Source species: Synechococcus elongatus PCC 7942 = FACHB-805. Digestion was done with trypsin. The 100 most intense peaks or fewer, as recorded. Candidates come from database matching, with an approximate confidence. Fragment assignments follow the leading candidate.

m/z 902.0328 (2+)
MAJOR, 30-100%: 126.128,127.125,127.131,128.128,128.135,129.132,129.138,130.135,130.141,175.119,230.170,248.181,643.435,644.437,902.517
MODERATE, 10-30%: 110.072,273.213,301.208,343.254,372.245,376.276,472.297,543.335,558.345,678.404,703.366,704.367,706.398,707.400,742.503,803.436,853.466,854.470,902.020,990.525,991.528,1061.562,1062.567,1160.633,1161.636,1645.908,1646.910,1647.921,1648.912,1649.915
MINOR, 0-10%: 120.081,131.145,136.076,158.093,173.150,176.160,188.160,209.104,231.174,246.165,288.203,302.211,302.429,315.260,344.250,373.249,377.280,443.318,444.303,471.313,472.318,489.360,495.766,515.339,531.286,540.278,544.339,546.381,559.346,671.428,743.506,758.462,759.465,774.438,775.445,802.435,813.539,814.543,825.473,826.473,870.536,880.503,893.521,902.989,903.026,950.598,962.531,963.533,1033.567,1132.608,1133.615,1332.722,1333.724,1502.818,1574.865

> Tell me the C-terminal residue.
K = lysine.

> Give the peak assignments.
110.072: imm. H | 120.081: imm. F | 126.128: reporter | 127.125: reporter | 127.131: reporter | 128.128: reporter | 128.135: reporter | 129.132: reporter | 129.138: reporter | 130.135: reporter | 130.141: reporter | 131.145: reporter | 136.076: imm. Y | 209.104: HA internal | 230.170: intact tag | 231.174: intact tag isotope | 315.260: a1+ | 343.254: b1+ | 376.276: y1+ | 377.280: y1+ isotope | 444.303: a2+ | 472.297: b2+ | 489.360: y2+ | 495.766: b6++ | 515.339: a3+ | 531.286: b7++ | 543.335: b3+ | 544.339: b3+ isotope | 546.381: y3+ | 643.435: y4+ | 644.437: y4+ isotope | 678.404: a4+ | 706.398: b4+ | 707.400: b4+ isotope | 742.503: y5+ | 743.506: y5+ isotope | 813.539: y6+ | 814.543: y6+ isotope | 825.473: a5+ | 826.473: a5+ isotope | 853.466: b5+ | 854.470: b5+ isotope | 893.521: p-NH3++ | 950.598: y7+ | 962.531: a6+ | 963.533: a6+ isotope | 990.525: b6+ | 991.528: b6+ isotope | 1033.567: a7+ | 1061.562: b7+ | 1062.567: b7+ isotope | 1160.633: b8+ | 1161.636: b8+ isotope

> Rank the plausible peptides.
(tmt)-LEAYFHAVPGLK(tmt) 0.99
Probable second peptide in the scan: (tmt)-AAVSLSVSTVTPLGDR (2+, m/z 901.51): 175.119: y1+ | 372.245: b2+ | 471.313: b3+ | 558.345: b4+ | 671.428: b5+ | 758.462: b6+